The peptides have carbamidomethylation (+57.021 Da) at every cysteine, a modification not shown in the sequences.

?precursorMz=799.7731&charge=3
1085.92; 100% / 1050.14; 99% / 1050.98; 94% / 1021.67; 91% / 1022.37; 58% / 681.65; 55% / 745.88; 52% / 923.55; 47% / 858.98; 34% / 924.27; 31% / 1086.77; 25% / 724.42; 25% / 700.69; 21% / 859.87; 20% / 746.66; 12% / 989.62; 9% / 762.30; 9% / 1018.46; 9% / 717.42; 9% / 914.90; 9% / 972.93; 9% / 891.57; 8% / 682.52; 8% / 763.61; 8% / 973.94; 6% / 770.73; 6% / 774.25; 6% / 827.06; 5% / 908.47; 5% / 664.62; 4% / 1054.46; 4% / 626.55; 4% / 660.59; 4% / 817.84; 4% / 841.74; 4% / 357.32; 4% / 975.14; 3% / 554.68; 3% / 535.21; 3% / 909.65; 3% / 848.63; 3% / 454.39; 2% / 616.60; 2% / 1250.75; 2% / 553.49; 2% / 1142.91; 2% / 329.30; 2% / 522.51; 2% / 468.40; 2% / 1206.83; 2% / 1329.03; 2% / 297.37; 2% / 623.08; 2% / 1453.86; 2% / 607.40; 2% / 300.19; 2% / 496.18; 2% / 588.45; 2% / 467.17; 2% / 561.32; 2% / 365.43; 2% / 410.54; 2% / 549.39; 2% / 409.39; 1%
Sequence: NLAGPVEIIGNIM(ox)EISNLLN(deam)KK
Chance of being right: 0.70
Other candidates: NLAGPVEIIGNIM(ox)EISN(deam)LLNKK [0.20]
The doubt is over which residue is modified.
Precursor neutral mass: 2396.297 Da
Ion assignments under the best match: 616.60 is y5, 660.59 is y11^2, 681.65 is y18^3, 700.69 is y19^3, 717.42 is y12^2, 724.42 is y20^3, 745.88 is y13^2, 858.98 is y15^2, 891.57 is b17^2, 914.90 is y16-18^2 or y16-17^2, 923.55 is y16^2, 972.93 is y17^2, 1021.67 is y18^2, 1050.14 is y19^2, 1085.92 is y20^2

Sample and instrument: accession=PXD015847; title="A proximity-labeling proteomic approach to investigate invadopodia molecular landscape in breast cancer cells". Biological source: Homo sapiens. Overnight 50 µM biotin labelling; avidin bead pulldown; SDS-PAGE stacking and in-gel trypsin digestion; nanoLC C18 (PepMap) separation; LTQ Orbitrap Velos, data-dependent top-10 CID in ion trap; MaxQuant label-free quantification. Sample conditions: strain: MDA-MB-231; material: cells; extract: avidin pulldown of biotinylated proteins. The peptides result from digestion with trypsin. Mass spectrometer: LTQ Orbitrap Velos. Fragment m/z values are accurate only to about 0.5.